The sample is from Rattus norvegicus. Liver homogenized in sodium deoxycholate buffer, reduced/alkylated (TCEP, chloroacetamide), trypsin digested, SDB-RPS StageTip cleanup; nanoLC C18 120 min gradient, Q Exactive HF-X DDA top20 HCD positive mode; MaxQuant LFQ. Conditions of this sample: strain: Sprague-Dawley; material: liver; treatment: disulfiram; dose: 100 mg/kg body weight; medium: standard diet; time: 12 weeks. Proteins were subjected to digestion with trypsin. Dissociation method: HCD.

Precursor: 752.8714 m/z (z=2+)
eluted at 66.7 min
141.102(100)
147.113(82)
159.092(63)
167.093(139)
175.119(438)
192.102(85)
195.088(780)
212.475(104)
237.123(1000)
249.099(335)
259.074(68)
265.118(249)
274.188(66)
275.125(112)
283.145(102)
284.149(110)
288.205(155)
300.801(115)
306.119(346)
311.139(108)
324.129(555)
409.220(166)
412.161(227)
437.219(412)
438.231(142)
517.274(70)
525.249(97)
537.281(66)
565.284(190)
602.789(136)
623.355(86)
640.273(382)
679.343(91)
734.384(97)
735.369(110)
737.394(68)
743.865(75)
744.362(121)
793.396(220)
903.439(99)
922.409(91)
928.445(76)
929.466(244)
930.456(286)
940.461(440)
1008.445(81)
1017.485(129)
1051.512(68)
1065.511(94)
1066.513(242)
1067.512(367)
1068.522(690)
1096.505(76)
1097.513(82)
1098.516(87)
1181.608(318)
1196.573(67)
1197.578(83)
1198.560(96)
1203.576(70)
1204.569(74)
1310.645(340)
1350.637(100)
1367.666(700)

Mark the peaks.
175.119 y1, 274.188 y2, 679.343 y5, 793.396 y6, 940.461 y7, 1068.522 y8, 1181.608 y9, 1310.645 y10, 1367.666 y11, 195.088 b2, 324.129 b3, 437.219 b4, 565.284 b5, 1051.512 y8-NH3, 1350.637 y11-NH3, 306.119 b3-H2O, 922.409 b8-H2O, 167.093 a2, 409.220 a4, 537.281 a5, 743.865 p-H2O++, 744.362 p-NH3++

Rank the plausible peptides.
HGEIQFNNYQVR
Est. probability: 0.99

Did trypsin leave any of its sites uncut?
There are none.

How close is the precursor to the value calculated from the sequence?
Error +4.2 ppm vs. calculated m/z 752.8682.